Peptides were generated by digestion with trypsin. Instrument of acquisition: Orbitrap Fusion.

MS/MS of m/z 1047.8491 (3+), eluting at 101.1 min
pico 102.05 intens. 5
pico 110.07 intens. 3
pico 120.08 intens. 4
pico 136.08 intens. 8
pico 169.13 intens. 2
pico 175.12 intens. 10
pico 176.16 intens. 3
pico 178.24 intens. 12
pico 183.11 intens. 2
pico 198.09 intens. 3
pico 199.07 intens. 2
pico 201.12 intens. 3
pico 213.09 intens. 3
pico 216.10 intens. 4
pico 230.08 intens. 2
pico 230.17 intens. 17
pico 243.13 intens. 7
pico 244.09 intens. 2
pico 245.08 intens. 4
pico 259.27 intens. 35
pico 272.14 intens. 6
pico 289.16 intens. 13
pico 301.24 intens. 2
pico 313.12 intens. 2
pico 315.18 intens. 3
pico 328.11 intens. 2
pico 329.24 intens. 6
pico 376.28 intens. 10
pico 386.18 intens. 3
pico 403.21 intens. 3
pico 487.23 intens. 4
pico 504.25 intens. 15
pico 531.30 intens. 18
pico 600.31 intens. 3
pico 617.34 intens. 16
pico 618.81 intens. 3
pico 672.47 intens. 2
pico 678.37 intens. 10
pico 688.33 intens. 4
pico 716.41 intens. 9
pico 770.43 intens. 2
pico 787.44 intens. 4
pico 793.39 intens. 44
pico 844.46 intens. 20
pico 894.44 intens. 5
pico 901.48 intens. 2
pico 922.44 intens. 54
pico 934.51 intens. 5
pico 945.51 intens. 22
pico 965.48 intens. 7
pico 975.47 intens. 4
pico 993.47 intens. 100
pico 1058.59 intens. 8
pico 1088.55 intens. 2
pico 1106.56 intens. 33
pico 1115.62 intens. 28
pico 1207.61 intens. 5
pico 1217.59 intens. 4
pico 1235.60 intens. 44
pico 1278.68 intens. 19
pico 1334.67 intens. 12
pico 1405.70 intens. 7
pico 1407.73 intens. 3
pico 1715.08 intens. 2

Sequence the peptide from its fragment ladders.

The precursor m/z of 1047.8491 at charge 3+ translates to a neutral mass of 3140.525 Da.

y series read C-terminus first; origin at water plus a proton (19.018):
y1 175.12: +156.10 = R
y2 289.16: +114.04 = N
y3 403.21: +114.05 = N
y4 504.25: +101.04 = T
y5 617.34: +113.09 = L/I
y6 716.41: +99.07 = V
y7 787.44: +71.03 = A
y8 844.46: +57.02 = G
y9 945.51: +101.05 = T
y10 1058.59: +113.08 = L/I
y11 1115.62: +57.03 = G
y12 1278.68: +163.06 = Y
y13 1407.73: +129.05 = E
Between the last y ion and the whole peptide (MH+): 1733.80 = a gap (residues unknown)

With a proton (1.007) as the starting point, the b ladder from the N-terminus reads:
b1 329.24: +328.23 = V with the terminal +229.16
b3 531.30: +202.06 = tentatively A + M, or D + S, order unknown
b4 678.37: +147.07 = F
b5 793.39: +115.02 = D
b6 922.44: +129.05 = E
b7 993.47: +71.03 = A
b8 1106.56: +113.09 = L/I
b9 1235.60: +129.04 = E
b10 1334.67: +99.07 = V
b11 1405.70: +71.03 = A

The complement of y 1407.73 lies 329.11 from b 1405.70: a gap (residues unknown)

Result: (tmt)-V[gap 202.06]FDEALEVA[gap 329.11]EYGLTGAVLTNNR, incomplete where a mass is shown. Read L as L or I.

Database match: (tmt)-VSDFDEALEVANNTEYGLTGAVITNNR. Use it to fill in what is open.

SD accounts for the 202.06 gap (calc. 202.059).
NNT accounts for the 329.11 gap (calc. 329.134).
Peptide mass: 3140.546 Da (calculated).

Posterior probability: 90%
Peaks accounted for: 102.05 (imm. E), 120.08 (imm. F), 136.08 (imm. Y), 175.12 (y1), 198.09 (int. NT-18), 216.10 (int. NT), 230.17 (tag ion), 243.13 (int. LE), 245.08 (int. DE), 272.14 (y2-17), 289.16 (y2), 301.24 (a1), 329.24 (b1), 386.18 (y3-17), 403.21 (y3), 487.23 (y4-17), 504.25 (y4), 531.30 (b3), 600.31 (y5-17), 617.34 (y5), 678.37 (b4), 716.41 (y6), 787.44 (y7), 793.39 (b5), 844.46 (y8), 894.44 (a6), 922.44 (b6), 945.51 (y9), 965.48 (a7), 975.47 (b7-18), 993.47 (b7), 1058.59 (y10), 1088.55 (b8-18), 1106.56 (b8), 1115.62 (y11), 1207.61 (a9), 1217.59 (b9-18), 1235.60 (b9), 1278.68 (y12), 1334.67 (b10), 1405.70 (b11), 1407.73 (y13)